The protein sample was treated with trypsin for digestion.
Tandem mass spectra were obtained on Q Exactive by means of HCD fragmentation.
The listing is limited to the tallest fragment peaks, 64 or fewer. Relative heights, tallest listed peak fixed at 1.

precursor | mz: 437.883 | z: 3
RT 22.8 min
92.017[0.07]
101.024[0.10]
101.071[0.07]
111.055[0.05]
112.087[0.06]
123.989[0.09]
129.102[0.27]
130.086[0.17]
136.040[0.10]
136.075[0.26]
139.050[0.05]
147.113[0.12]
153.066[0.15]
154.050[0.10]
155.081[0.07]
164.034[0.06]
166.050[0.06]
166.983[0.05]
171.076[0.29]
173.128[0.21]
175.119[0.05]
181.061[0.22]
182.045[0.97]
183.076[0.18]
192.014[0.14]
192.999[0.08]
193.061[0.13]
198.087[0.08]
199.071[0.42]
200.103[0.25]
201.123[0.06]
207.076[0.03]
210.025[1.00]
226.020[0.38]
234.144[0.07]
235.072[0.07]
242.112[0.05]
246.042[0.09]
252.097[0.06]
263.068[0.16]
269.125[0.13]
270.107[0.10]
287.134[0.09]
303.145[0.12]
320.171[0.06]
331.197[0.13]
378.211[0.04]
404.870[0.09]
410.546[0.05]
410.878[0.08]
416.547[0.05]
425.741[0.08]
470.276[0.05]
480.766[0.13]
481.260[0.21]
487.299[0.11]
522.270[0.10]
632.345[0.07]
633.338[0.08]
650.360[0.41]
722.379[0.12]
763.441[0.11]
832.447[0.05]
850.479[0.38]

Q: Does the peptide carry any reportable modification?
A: Yes, list oxidation on M2.

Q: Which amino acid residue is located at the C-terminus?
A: Lysine (K).

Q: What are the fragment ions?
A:
147.113,y1 +K
234.144,y2 +S
331.197,y3 +P
487.299,y4 +R
650.360,y5 +Y
763.441,y6 +I
850.479,y7 +S
425.741,y7^2
263.068,b2 +DM[Oxidation]
129.102,y1-H2O
130.086,y1-NH3
470.276,y4-NH3
632.345,y5-H2O
633.338,y5-NH3
480.766,y8-H2O^2
481.260,y8-NH3^2
199.071,b2-CH4SO
270.107,b3-CH4SO
235.072,a2
416.547,prec-CH4SO^3
269.125,AQS-H2O internal
287.134,AQS internal
101.071,imm(Q)
112.087,imm(R-NH3)
136.075,imm(Y)

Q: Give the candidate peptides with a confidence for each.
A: {"DM[Oxidation]AQSIYRPSK": "99%"}